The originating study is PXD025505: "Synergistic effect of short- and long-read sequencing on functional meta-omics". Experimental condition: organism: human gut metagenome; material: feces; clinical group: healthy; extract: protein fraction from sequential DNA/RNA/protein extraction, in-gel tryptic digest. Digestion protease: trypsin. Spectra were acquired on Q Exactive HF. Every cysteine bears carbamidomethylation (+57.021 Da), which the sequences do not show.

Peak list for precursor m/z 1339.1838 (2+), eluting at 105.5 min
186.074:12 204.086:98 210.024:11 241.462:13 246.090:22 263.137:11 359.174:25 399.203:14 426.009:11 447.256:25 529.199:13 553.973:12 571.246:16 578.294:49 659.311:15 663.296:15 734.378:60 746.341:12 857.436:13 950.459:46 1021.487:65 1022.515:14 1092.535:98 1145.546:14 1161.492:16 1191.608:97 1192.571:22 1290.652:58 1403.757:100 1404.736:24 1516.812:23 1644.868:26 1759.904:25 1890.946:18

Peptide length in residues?
27 residues in total.

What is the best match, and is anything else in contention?
NMITGAAQMDGAILVVAATDGVMAQTK (90%)

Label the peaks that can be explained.
447.256: y4+, 578.294: y5+ +M, 734.378: y7+ +GV, 950.459: y9+ +TD, 1021.487: y10+ +A, 1092.535: y11+ +A, 1191.608: y12+ +V, 1290.652: y13+ +V, 1403.757: y14+ +L, 1516.812: y15+ +I, 1644.868: y17+ +GA, 1759.904: y18+ +D, 1890.946: y19+ +M, 246.090: b2+ +NM, 359.174: b3+ +I, 659.311: b7+, 1161.492: b12+, 571.246: b6-NH3+

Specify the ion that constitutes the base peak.
m/z 1403.757 = y14+; the last 14 residues (LVVAATDGVMAQTK), charge 1+.

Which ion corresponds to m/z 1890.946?
The annotation at m/z 1890.946 is y19+, which stands for the last 19 residues (MDGAILVVAATDGVMAQTK), charge 1+.